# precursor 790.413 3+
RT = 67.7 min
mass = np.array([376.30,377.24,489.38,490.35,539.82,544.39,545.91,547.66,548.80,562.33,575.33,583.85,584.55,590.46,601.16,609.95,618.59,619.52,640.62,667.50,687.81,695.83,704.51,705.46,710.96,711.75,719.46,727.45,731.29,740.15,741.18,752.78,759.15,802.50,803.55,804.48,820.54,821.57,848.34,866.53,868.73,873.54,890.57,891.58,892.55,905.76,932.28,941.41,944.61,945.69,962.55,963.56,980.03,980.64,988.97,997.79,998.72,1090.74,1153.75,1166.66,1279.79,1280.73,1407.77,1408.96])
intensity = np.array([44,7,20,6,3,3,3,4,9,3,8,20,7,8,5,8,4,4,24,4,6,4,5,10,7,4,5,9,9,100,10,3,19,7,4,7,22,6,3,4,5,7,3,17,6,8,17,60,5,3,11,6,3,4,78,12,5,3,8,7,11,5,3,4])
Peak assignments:
376.30,y1+
489.38,y2+
590.46,y3+
705.46,y4+
820.54,y5+
891.58,y6+
962.55,y7+
1090.74,y8+
545.91,y8++
719.46,b5+
866.53,b6+
980.64,b7+
1166.66,b9+
583.85,b9++
1279.79,b10+
640.62,b10++
1407.77,b11+
704.51,b11++
740.15,b12++
890.57,b15++
941.41,b16++
997.79,b17++
802.50,y5-H2O+
873.54,y6-H2O+
944.61,y7-H2O+
932.28,b16-H2O++
988.97,b17-H2O++ or b17-NH3++
377.24,y1+ 13C
490.35,y2+ 13C
821.57,y5+ 13C
892.55,y6+ 13C
945.69,y7-H2O+ 13C
1280.73,b10+ 13C
Candidate: (+229.16)-STEATFNDALQAADDTLK(+229.16) 0.99
Elemental formula: C96[13C]8H167N23[15N]2O37 | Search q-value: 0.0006 | Neutral mass: 2368.217 Da | Residues the ladder does not order: S1-T5, D8-A9

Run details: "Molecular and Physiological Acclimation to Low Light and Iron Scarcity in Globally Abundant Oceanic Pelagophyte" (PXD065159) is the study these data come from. The sample was taken from Pelagomonas calceolata. The study examines how the marine pelagophyte Pelagomonas calceolata acclimates to combined iron and light limitation. Cultures grown at high or low light and iron replete, deplete, or iron-resupplied were sampled at day and night for TMT-labelled proteomics, pooled into five TMT 10-plex sets with internal reference channels and fractionated by high-pH chromatography. Cell pellets lysed, proteins reduced, alkylated, trypsin digested, C18 desalted, TMT10plex labelled with pooled reference channels, five sets fractionated by high-pH C18 and analysed on an LTQ Orbitrap Velos. The sample: strain: CCMP1756; material: cells; medium: Aquil synthetic seawater; mixed conditions: iron replete, deplete and resupply at high and low light, day and night, plus pooled reference; fraction: 4. The protease used was trypsin. Fragment spectra were generated by CID and measured on LTQ Orbitrap Velos. Expect fragment mass errors of up to 0.5 m/z.